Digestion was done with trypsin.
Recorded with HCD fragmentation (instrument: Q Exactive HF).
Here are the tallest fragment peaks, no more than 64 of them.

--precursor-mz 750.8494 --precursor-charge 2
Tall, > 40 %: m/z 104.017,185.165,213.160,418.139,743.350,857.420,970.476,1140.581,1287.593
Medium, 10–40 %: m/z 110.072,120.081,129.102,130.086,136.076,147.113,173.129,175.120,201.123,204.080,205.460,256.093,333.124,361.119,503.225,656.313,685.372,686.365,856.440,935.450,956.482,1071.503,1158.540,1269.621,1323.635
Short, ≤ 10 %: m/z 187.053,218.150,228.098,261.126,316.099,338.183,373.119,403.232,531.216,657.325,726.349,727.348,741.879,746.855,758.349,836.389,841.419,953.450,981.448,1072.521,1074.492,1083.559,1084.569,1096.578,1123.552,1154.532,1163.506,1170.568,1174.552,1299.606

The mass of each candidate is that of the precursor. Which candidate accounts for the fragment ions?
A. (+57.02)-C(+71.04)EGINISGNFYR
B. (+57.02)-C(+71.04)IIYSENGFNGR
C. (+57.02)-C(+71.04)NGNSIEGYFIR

A
Number of matched b and y ions: 14 for A, 2 for B and 2 for C.

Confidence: 0.90
Fragment ions: {"120.081": "F immonium", "136.076": "Y immonium", "173.129": "IS-CO internal", "175.120": "y1", "201.123": "IS internal", "204.080": "a1", "333.124": "a2", "338.183": "y2", "361.119": "b2", "418.139": "b3", "503.225": "a4", "531.216": "b4", "656.313": "y5", "743.350": "y6", "758.349": "b6", "856.440": "y7", "953.450": "y8-NH3", "970.476": "y8", "1083.559": "y9", "1084.569": "y9 isotope", "1123.552": "y10-NH3", "1140.581": "y10", "1163.506": "b10", "1269.621": "y11"}